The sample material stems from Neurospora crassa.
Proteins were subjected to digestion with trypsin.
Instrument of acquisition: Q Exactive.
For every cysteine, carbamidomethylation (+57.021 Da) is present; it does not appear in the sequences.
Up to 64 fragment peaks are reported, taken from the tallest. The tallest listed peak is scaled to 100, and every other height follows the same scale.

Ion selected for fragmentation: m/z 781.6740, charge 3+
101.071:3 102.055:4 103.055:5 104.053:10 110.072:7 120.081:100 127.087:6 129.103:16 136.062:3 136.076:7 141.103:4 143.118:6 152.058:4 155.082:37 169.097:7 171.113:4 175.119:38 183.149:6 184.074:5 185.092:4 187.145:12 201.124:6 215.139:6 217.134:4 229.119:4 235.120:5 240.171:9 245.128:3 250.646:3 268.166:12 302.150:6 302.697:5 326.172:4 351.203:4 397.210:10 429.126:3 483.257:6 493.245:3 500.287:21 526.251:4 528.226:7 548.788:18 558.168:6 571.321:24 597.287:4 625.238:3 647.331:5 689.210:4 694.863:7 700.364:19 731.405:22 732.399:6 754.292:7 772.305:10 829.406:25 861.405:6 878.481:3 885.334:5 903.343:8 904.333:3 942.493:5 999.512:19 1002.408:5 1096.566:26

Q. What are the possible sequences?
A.
* TIS(ph)EDDEMVFPGIEEAPLDR (confidence 0.95)

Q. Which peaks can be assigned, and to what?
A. 102.06 imm. E, 104.05 imm. M, 120.08 imm. F, 127.09 internal-PG-CO, 141.10 internal-AP-CO, 143.12 internal-GI-CO, 155.08 internal-PG, 169.10 internal-AP, 171.11 internal-GI, 175.12 y1, 187.15 a2, 201.12 internal-LD-CO, 215.14 b2, 217.13 internal-FP-CO, 229.12 internal-LD, 245.13 internal-FP, 250.65 y4(2+), 268.17 internal-PGI, 302.15 internal-FPG, 326.17 internal-PLD, 397.21 internal-PGIE, 483.26 y4-NH3, 500.29 y4, 526.25 internal-PGIEE, 528.23 b5-H3PO4, 548.79 y10(2+), 571.32 y5, 597.29 internal-PGIEEA, 700.36 y6, 772.31 b7-H3PO4, 829.41 y7, 903.34 b8-H3PO4, 942.49 y8, 999.51 y9, 1002.41 b9-H3PO4, 1096.57 y10

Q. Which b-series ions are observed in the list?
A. b2.

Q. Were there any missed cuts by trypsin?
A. No site was missed.